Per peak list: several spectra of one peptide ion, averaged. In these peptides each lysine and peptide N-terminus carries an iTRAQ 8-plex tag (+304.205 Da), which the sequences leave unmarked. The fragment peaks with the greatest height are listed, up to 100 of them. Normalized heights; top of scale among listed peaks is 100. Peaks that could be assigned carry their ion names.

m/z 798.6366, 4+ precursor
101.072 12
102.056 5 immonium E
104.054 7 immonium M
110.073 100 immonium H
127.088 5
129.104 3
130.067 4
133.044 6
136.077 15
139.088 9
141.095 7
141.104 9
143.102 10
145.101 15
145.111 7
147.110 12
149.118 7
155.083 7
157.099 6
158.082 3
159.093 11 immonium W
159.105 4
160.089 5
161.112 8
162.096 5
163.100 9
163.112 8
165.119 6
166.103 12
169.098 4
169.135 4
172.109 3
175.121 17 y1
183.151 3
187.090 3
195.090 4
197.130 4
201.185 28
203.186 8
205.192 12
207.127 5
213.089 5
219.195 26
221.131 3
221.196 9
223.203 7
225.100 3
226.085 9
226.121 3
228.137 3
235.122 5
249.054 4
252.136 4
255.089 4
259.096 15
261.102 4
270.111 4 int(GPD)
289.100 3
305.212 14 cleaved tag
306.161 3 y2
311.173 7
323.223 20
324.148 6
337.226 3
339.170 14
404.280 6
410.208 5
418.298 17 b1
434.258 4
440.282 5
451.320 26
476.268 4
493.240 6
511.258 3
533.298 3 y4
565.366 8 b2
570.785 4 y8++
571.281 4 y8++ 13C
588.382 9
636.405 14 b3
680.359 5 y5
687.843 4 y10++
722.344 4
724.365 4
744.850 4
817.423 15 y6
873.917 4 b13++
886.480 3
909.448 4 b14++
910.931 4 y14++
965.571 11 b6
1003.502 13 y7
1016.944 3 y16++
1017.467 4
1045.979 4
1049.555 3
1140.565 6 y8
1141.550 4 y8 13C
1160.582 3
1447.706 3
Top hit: LFAITDHGPDMEDAPHHWHFINMR
Confidence: 99%
Modified residues: only the fixed ones
Elemental formula: C137[13C]7H207N40[15N]O38S2
Explained intensity: 35%
Backbone bonds with an ion: 15 of 23
Protein match: Probable phosphatase YcdX (ycdX, P75914)
Organism: Escherichia coli
Order taken from the database: I4-D6, H7-G8, P9-D10, M11-D13, P15-H16, I21-N22

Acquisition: The sample under study is from Escherichia coli. Fragmentation: HCD.